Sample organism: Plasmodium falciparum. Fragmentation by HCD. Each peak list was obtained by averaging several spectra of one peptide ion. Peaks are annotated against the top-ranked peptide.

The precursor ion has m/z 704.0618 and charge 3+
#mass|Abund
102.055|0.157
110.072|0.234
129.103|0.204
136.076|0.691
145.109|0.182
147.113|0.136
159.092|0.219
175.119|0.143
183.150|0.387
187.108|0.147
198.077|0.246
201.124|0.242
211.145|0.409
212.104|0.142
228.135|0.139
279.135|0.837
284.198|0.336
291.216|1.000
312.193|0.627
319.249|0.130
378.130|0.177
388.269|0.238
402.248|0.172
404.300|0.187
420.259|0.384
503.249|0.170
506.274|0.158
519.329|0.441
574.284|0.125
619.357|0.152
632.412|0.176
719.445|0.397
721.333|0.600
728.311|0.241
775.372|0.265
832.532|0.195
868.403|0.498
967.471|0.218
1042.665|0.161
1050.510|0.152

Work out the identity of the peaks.
102.055 (imm(E)), 145.109 (cleaved tag), 291.216 (y1), 312.193 (internal TPL), 402.248 (y2-H2O), 420.259 (y2), 519.329 (y3), 574.284 (b4-H2O), 632.412 (y4), 719.445 (y5), 721.333 (b5), 832.532 (y6), 868.403 (b6), 967.471 (b7), 1042.665 (y8), 1050.510 (b8-H2O)

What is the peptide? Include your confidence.
[+144.1021]-SVC[+57.0215]TEFVTPLLSLVEK[+144.1021]
Conf.: 99%

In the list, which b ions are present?
b5, b6 and b7.